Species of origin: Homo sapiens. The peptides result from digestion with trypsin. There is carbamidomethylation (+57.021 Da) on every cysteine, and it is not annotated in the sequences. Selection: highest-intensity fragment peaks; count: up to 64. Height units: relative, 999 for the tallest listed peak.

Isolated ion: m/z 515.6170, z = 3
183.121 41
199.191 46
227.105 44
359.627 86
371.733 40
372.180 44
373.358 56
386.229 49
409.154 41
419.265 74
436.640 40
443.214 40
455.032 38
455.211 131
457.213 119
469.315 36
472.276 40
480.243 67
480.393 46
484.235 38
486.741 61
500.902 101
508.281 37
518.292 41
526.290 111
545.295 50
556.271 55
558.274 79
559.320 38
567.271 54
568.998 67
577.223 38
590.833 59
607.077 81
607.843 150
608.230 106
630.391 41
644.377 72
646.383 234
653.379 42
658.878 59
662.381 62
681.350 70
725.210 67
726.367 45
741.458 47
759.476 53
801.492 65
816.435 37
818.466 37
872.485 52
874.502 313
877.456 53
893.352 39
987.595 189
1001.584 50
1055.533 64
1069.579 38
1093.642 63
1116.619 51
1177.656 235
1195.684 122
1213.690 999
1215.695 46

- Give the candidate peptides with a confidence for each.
  ISMPEIDLNLKGSK
Confidence: 99%

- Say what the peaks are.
  371.733 y7-NH3²⁺ | 419.265 y4 | 469.315 internal LNLK | 646.383 y6 | 741.458 y7-H2O | 759.476 y7 | 874.502 y8 | 987.595 y9 | 1116.619 y10 | 1195.684 y11-H2O | 1213.690 y11